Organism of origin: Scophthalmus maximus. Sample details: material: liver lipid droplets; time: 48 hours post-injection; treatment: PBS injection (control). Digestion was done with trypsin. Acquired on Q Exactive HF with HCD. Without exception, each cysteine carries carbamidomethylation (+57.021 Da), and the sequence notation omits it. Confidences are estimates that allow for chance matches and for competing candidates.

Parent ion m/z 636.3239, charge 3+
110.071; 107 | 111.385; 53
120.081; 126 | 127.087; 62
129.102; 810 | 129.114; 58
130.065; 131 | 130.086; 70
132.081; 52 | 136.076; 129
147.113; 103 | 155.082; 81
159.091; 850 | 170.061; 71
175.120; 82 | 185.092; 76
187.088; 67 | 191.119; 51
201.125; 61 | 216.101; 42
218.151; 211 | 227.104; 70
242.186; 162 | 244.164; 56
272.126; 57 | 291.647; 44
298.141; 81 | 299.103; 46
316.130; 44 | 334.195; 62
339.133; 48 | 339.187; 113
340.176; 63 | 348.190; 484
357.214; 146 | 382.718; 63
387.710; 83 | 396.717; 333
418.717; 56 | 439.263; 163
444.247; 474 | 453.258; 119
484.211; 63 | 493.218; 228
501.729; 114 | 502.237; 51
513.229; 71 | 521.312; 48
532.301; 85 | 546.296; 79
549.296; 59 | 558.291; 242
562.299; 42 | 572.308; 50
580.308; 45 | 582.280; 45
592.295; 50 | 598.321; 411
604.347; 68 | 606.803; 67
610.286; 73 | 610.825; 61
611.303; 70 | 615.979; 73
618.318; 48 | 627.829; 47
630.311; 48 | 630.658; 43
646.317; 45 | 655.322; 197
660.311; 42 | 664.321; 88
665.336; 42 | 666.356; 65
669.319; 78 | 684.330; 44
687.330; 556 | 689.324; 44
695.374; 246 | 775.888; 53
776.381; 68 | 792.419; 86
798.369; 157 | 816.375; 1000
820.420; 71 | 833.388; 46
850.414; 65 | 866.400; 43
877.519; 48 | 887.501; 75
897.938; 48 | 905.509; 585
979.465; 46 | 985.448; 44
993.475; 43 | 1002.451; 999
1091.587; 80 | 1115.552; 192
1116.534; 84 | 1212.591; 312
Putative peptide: LKDPSGPPLWEENPEAK
Reliability: firm, 99%
Modifications: none
Chemical formula: C86H131N21O28
Calculated mass: 1905.9472 Da
Error: +1.4 ppm
Explained intensity: 76%
Bonds covered: 12 of 16
Precursor neutral mass: 1905.950 Da
Stretches of unproven order: L1-K2, P4-G6, P14-E15
Assigned peaks: y1 +K (147.113); y2 +A (218.151); y4 +PE (444.247); y5 +N (558.291); y6 +E (687.330); y7 +E (816.375); y8 +W (1002.451); y8++ (501.729); y9 +L (1115.552); y10 +P (1212.591); y10++ (606.803); y11++ +P (655.322); y14++ +PSG (775.888); y15++ +D (833.388); b2 +LK (242.186); b3 +D (357.214); b6 +PSG (598.321); b7 +P (695.374); b7++ (348.190); b8 +P (792.419); b8++ (396.717); b9 +L (905.509); b9++ (453.258); b10 +W (1091.587); b10++ (546.296); b11++ +E (610.825); y1-H2O (129.102); y1-NH3 (130.086); y2-NH3 (201.125); y6-H2O (669.319); y7-H2O (798.369); y8-NH3++ (493.218); y11-H2O++ (646.317); b6-H2O (580.308); b7-H2O++ (339.187); b8-H2O++ (387.710); b9-H2O (887.501); a9 (877.519); precursor-H2O+++ (630.311); precursor-NH3+++ (630.658); internal GP-CO (127.087); internal GP (155.082); internal PS (185.092); internal PE (227.104); internal PEA (298.141); internal WE (316.130); Imm-W (159.091)